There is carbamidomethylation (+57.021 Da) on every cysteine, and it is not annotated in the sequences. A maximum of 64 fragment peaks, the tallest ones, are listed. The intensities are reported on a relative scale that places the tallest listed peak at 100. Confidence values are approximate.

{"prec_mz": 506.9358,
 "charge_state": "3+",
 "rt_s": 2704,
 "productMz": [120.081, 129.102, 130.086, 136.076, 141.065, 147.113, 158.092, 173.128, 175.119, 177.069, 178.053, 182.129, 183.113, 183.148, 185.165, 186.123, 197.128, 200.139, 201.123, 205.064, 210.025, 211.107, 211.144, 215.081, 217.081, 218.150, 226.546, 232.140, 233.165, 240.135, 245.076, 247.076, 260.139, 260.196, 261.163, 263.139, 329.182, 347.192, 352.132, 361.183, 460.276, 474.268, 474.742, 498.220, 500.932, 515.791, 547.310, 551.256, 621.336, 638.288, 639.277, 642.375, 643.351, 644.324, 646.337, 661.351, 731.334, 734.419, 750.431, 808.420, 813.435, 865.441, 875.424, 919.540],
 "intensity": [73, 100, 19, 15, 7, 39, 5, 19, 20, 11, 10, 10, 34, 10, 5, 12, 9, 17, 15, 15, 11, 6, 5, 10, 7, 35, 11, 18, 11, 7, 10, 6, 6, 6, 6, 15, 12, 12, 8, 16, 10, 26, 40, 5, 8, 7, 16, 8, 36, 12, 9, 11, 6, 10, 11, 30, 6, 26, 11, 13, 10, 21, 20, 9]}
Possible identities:
  QVDEQGKLFLEGR, 99%
Modified residues: none; Error: +1.2 ppm; Matched intensity: 30%; Bond coverage: 8 of 12; Protein's organism: Fervidobacterium pennivorans; Neutral mass: 1517.786 Da
Fragment annotation: 120.081: Imm-F, 621.336: y5, 734.419: y6, 474.268: y4, 175.119: y1, 232.140: y2, 200.139: a2, 361.183: y3, 646.337: y11^2, 460.276: y8^2, 644.324: b11^2, 919.540: y8, 639.277: b6-H2O, 500.932: parent-H2O^3, 515.791: y9-NH3^2, 211.107: b2-NH3, 158.092: y1-NH3
Probable co-eluting peptide: M(+15.99)GFNSLEAK/2 at m/z 506.74, with 147.113: y1, 205.064: b2, 218.150: y2, 347.192: y3, 352.132: b3, 547.310: y5, 661.351: y6, 808.420: y7, 865.441: y8

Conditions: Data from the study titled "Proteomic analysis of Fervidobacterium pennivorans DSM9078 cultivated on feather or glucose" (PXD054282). The origin of the sample is Fervidobacterium pennivorans DSM 9078. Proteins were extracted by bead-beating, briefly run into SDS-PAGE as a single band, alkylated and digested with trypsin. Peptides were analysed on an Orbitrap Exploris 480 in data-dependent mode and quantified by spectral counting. Experimental condition: strain: DSM 9078; genome: CP003260. Protease used: trypsin. Run on Orbitrap Exploris 480.